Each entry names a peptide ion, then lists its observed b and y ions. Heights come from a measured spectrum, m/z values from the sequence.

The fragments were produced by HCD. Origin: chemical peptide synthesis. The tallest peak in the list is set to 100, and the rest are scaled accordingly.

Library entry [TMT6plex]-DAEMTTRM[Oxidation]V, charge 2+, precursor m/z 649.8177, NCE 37
118.09	3	y1
265.12	11	y2
345.20	61	b1
416.23	19	b2
517.76	100	b7++
545.28	81	b3
591.28	21	b8++
623.32	3	y5
676.32	53	b4
754.36	6	y6
777.37	45	b5
878.41	24	b6
954.44	8	y8
1034.51	2	b7

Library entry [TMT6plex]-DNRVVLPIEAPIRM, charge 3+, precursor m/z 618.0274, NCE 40
306.16	8	y2
308.17	72	b3++
345.20	72	b1
357.71	30	b4++
407.24	48	b5++
463.78	48	b6++
512.31	39	b7++
516.30	22	y4
568.85	25	b8++
587.33	50	y5
619.37	22	y11++
633.37	100	b9++
668.89	43	b10++
716.38	43	y6
754.44	41	y13++
829.46	17	y7
926.51	73	y8

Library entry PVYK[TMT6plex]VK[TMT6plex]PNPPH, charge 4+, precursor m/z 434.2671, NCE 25
156.08	48	y1
197.13	20	b2
253.13	8	y2
281.14	5	y5++
350.18	70	y3
359.23	32	b4++
360.19	3	b3
391.93	100	b6+++
408.76	10	b5++
424.28	3	b7+++
458.96	13	y8+++
459.77	10	y6++
462.30	15	b8+++
464.23	2	y4
494.65	3	b9+++
509.31	10	y7++
513.31	88	y9+++
546.34	27	y10+++
561.28	33	y5
587.39	12	b6++
692.94	2	b8++

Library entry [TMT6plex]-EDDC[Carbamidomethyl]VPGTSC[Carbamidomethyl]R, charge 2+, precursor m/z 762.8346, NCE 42
175.12	85	y1
335.15	16	y2
359.21	34	b1
422.18	13	y3
474.24	48	b2
523.23	5	y4
580.25	8	y5
589.27	100	b3
677.30	56	y6
749.30	75	b4
776.37	9	y7
848.37	30	b5
936.40	39	y8
945.42	2	b6
1002.44	3	b7
1051.43	19	y9
1103.49	1	b8
1166.46	7	y10

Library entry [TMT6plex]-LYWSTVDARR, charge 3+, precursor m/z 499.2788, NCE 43
166.11	2	y2++
175.12	79	y1
201.63	100	y3++
259.15	3	y4++
308.68	5	y5++
331.22	2	y2
343.25	80	b1
359.20	4	y6++
402.26	16	y3
402.72	4	y7++
495.76	7	y8++
506.32	74	b2
517.28	7	y4
577.29	7	y9++
616.35	2	y5
661.36	1	b9++
692.40	16	b3
717.40	2	y6
779.43	10	b4
804.43	3	y7
880.48	3	b5
1094.57	3	b7

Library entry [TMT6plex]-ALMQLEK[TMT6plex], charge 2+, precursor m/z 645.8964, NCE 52
301.21	100	b1
376.28	16	y1
414.29	44	b2
505.32	5	y2
545.33	15	b3
618.40	3	y3
673.39	7	b4

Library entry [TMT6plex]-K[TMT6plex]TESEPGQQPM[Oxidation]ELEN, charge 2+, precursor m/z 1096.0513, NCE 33
133.06	2	y1
262.10	3	y2
375.19	3	y3
504.23	3	y4
587.43	16	b1
594.34	3	b7++
651.27	2	y5
658.37	26	b8++
688.48	6	b2
722.40	100	b9++
748.32	57	y6
770.92	9	b10++
817.52	18	b3
844.44	18	b11++
876.38	2	y7
904.55	13	b4
908.96	49	b12++
965.50	22	b13++
1030.02	17	b14++
1033.59	94	b5
1130.65	3	b6
1158.51	10	y10
1187.67	10	b7
1315.73	40	b8
1443.78	70	b9